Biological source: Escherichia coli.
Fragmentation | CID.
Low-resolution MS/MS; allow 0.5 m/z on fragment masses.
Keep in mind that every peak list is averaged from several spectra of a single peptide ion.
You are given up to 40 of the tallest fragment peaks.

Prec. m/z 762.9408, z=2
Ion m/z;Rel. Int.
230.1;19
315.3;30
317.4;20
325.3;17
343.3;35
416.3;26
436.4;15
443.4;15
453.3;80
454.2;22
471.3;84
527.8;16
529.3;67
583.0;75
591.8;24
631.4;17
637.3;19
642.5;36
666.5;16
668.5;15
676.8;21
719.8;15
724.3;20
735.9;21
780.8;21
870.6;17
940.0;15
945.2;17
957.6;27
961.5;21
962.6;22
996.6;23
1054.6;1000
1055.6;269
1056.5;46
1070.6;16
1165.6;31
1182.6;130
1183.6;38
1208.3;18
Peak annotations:
317.4  y3 +AAR
416.3  y4 +V
529.3  y5 +I
642.5  y6 +I
957.6  y9 +SDL
1054.6  y10 +P
1182.6  y11 +Q
591.8  y11++
343.3  b4
471.3  b5 +Q
996.6  b10
1165.6  y11-NH3
583.0  y11-H2O++
453.3  b5-H2O
315.3  a4
1055.6  y10 13C
1183.6  y11 13C
Assignment: TAGLQPSDLIIVAAR
Est. probability: 0.99
Also possible: none
Molecular formula: C67H117N19O21 | Calculated mass: 1523.8671 Da | Explained intensity: 82% | Protein match: Replicative DNA helicase DnaB (dnaB, P0ACB0) | Order not shown by the fragments: T1-L4, S7-L9, A13-R15